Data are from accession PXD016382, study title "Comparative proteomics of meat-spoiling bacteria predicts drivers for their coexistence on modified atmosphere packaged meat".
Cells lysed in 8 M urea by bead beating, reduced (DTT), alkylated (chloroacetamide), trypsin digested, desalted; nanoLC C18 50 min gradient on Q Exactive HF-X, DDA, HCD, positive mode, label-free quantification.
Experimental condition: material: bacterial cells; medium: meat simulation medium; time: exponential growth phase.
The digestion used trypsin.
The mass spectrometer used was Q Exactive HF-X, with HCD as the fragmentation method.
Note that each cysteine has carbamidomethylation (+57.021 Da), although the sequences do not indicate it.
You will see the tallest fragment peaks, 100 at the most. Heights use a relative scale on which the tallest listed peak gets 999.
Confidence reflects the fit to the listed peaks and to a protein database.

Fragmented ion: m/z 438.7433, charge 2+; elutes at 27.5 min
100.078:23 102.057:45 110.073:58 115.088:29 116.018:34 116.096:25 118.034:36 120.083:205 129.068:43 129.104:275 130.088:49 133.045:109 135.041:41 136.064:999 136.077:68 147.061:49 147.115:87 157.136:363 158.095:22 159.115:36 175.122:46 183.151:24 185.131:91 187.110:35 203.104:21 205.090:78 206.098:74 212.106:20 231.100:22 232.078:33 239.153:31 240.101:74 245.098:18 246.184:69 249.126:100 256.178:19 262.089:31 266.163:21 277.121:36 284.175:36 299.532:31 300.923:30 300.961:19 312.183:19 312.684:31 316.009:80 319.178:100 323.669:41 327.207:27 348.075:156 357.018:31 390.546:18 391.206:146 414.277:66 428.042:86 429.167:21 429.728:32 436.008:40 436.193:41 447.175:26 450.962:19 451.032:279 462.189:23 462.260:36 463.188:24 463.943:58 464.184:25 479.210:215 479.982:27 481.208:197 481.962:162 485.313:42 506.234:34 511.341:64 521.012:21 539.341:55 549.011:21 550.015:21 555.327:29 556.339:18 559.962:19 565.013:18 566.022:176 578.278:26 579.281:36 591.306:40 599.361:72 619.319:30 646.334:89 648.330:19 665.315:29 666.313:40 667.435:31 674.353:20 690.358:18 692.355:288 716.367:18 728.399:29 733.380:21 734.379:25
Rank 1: AITESEVK (almost certain)
Mods: none; Precursor mass error: +13.7 ppm; Intensity explained: 19%; Backbone bonds with an ion: 5 of 7; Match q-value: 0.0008; Source protein: Aspartyl/glutamyl-tRNA(Asn/Gln) amidotransferase subunit C (gatC, A0AAW8R964); Species: Carnobacterium divergens; Measured neutral mass: 875.472 Da; Order not fixed by the main ion series: A1-I2, S5-E6
Annotated peaks:
* 102.057 = imm(E)
* 129.104 = y1-H2O
* 130.088 = y1-NH3
* 147.115 = y1
* 157.136 = a2
* 185.131 = b2
* 246.184 = y2
* 462.260 = y4
* 591.306 = y5
* 692.355 = y6
Probable second peptide in the scan: KTALACSVCGSR [z=3] - y1 175.122, y3 319.178, b4 414.277, y4 479.210, b5 485.313, y5 578.278, y6 665.315